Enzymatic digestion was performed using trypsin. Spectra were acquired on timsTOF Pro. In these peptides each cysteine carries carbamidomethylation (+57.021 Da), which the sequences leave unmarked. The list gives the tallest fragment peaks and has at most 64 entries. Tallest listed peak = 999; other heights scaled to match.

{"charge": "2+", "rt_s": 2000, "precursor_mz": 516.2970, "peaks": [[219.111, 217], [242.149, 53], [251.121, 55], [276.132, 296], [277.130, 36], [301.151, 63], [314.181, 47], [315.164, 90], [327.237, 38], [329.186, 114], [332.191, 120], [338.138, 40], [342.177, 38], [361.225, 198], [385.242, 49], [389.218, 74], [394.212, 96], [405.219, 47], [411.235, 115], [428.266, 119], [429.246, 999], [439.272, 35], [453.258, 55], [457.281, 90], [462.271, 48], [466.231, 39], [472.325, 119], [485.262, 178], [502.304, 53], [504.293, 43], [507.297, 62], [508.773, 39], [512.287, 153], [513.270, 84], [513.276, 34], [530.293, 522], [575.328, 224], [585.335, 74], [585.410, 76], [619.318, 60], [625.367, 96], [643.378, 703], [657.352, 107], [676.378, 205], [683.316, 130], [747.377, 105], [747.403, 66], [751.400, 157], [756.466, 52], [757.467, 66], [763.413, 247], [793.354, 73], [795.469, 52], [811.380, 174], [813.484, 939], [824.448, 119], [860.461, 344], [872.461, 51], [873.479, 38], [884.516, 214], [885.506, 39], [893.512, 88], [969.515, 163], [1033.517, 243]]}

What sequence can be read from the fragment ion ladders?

Converting the precursor at m/z 516.2970 (2+) to neutral mass gives 1030.579 Da.

y series, C-terminal residue first, counted from water plus a proton (19.018):
y? 332.191: +313.173 = an open gap
y? 429.246: +97.055 = P
y? 530.293: +101.047 = T
y? 643.378: +113.085 = L/I
y? 756.466: +113.088 = L/I
y? 813.484: +57.018 = G
y? 884.516: +71.032 = A
Step from the last y ion to MH+: 147.07 = F

From the N-terminus, the b series, with one proton (1.007) as its origin:
b2 219.111: +218.104 = tentatively A + F, order unknown
b3 276.132: +57.021 = G
b4 389.218: +113.086 = L/I
b5 502.304: +113.086 = L/I

These steps get as far as FAGLLTP(313.173 Da), leaving the gaps open. Read L as L or I.

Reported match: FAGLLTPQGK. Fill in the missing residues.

313.173 = QGK (calculated 313.175)
The whole peptide comes to 1030.581 Da, against 1030.579 measured.

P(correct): 0.99
Annotated peaks:
- 332.191: y3+
- 429.246: y4+
- 530.293: y5+
- 643.378: y6+
- 756.466: y7+
- 813.484: y8+
- 884.516: y9+
- 219.111: b2+
- 276.132: b3+
- 389.218: b4+
- 502.304: b5+
- 314.181: y3-H2O+
- 315.164: y3-NH3+
- 411.235: y4-H2O+
- 512.287: y5-H2O+
- 513.270: y5-NH3+
- 625.367: y6-H2O+
- 795.469: y8-H2O+
- 585.335: b6-H2O+
- 361.225: a4+
- 507.297: precursor-H2O++
- 242.149: int AGL
- 385.242: int GLLT
Apparently also in the isolation window: GLPSTFVPGR (2+), giving y5+ 575.328, y6+ 676.378, y7+ 763.413, y8+ 860.461